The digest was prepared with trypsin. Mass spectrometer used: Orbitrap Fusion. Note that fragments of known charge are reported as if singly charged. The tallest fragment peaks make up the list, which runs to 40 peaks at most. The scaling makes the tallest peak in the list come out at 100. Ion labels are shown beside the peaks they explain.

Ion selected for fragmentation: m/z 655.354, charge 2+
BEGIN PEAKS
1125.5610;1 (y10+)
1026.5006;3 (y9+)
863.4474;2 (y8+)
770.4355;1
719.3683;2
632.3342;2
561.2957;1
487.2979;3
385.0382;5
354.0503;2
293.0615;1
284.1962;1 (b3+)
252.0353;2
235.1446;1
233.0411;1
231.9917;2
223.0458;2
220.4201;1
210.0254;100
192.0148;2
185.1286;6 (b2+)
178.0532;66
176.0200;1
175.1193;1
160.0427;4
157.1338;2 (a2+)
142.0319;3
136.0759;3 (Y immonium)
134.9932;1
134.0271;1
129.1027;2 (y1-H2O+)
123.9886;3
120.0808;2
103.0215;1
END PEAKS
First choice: LAVYSTENTLAK (prob. 0.90)
Elemental formula: C58H96N14O20; Cleavages seen: 3 of 11; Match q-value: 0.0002; Neutral mass: 1308.693 Da; Residues whose order the peaks leave open: L1-A2, S5-K12